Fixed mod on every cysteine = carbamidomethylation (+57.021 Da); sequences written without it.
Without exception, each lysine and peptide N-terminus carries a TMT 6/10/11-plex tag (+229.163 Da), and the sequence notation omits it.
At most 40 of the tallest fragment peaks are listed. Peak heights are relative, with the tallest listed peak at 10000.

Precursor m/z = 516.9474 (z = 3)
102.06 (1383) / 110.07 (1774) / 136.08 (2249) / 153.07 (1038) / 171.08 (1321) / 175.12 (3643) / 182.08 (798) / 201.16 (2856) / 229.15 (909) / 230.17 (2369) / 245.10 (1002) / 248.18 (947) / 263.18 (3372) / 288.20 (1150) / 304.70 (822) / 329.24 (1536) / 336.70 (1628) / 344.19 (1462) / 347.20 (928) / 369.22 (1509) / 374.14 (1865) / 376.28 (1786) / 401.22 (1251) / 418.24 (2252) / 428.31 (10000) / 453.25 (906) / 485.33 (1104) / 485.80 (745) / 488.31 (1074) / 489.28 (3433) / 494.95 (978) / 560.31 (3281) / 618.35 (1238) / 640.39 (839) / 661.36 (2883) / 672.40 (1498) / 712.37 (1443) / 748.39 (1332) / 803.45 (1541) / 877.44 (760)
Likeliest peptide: VVPM[Oxidation]ESTAAAATR - firm
Theoretical neutral mass: 1547.8180 Da; Mass error: +1.5 ppm; Intensity explained: 52%; Observed mass: 1547.820 Da
Peak assignments: b2 = 428.31 | y1 = 175.12 | y5 = 489.28 | y6 = 560.31 | y7 = 661.36 | tag ion = 230.17 | y4 = 418.24 | int(PM[Oxidation]E) = 374.14 | b1 = 329.24 | b4 = 672.40 | Imm-E = 102.06 | y8 = 748.39 | int(PM[Oxidation]) = 245.10 | y3 = 347.20 | y9 = 877.44

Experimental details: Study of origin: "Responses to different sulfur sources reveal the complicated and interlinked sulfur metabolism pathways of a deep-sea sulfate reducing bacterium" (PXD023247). Sample from Oceanidesulfovibrio marinus. Conditions of this sample: run type: fraction series; strain: CS1; material: cells. Peptides were produced with trypsin as the protease. Mass spectrometer Q Exactive Plus, fragmentation HCD.